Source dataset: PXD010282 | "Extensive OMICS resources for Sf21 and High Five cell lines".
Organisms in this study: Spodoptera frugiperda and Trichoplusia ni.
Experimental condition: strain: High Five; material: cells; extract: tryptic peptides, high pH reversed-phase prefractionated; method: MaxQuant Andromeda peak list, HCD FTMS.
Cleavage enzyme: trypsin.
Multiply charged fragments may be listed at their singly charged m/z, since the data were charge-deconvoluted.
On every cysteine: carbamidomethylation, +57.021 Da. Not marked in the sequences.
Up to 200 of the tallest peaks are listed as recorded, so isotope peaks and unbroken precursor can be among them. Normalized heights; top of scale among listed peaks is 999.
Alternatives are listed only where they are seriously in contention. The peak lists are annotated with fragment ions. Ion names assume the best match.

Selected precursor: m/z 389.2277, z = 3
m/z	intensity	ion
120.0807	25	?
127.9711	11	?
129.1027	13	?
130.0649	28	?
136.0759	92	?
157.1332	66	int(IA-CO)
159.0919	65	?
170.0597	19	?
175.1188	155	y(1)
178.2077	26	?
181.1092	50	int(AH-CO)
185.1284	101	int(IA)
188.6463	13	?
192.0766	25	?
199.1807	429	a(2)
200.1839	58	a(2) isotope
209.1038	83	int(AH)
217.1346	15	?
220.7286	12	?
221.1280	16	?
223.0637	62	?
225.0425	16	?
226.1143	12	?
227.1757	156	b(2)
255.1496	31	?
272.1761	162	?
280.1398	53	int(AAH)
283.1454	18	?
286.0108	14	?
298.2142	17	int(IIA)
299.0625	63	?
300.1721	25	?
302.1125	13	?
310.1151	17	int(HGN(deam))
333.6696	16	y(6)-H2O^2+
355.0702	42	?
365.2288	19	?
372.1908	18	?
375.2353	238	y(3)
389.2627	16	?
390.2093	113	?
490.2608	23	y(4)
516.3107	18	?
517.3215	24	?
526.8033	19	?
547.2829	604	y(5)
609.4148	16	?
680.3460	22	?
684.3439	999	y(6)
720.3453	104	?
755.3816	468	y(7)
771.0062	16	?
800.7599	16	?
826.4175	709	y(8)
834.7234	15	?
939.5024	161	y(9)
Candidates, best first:
* IIIAAHGN(deam)SLR (confidence 0.50)
* ILIAAHGN(deam)SLR (confidence 0.50)